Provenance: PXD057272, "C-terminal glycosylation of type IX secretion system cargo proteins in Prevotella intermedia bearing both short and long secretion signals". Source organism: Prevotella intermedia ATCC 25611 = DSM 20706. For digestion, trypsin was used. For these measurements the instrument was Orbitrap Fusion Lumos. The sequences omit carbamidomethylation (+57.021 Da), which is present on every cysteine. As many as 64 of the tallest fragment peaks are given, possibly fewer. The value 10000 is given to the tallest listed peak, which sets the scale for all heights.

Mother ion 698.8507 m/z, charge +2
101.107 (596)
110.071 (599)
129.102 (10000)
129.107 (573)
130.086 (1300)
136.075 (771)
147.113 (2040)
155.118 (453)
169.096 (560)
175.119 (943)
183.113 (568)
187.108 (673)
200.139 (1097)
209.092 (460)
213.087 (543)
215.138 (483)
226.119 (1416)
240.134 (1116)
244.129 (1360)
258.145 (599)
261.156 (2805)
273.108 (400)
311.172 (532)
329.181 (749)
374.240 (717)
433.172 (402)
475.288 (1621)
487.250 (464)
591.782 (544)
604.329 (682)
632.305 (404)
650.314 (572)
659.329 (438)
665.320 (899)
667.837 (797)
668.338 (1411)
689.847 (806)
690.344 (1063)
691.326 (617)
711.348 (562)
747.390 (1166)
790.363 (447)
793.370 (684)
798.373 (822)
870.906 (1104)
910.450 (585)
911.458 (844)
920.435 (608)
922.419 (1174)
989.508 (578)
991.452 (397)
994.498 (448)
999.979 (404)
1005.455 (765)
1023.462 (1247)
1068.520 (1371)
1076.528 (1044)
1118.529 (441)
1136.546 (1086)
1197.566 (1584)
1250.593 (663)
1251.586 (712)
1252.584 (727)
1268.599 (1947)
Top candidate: KAEGTYE(+14.02)ETLNK - 0.90
Mods: methylation on E7 | Chemical formula: C60H97N15O23 | Share of listed intensity explained: 68% | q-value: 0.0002 | Precursor neutral mass: 1395.687 Da | Order taken from the database: G4-T5
Assigned peaks:
  101.107 a1
  129.102 y1-H2O
  130.086 y1-NH3
  136.075 Y immonium
  147.113 y1
  183.113 b2-NH3
  200.139 b2
  215.138 internal-TL
  244.129 y2-NH3
  261.156 y2
  273.108 internal-E(+14.02)E
  311.172 b3-H2O
  329.181 b3
  374.240 y3
  475.288 y4
  487.250 b5
  604.329 y5
  632.305 b6-H2O
  650.314 b6
  689.847 p-H2O++
  690.344 p-H2O++ isotope
  747.390 y6
  793.370 b7
  910.450 y7
  922.419 b8
  1005.455 b9-H2O
  1023.462 b9
  1068.520 y9
  1118.529 b10-H2O
  1136.546 b10
  1197.566 y10
  1250.593 b11
  1251.586 b11 isotope
  1252.584 b11 2nd isotope
  1268.599 y11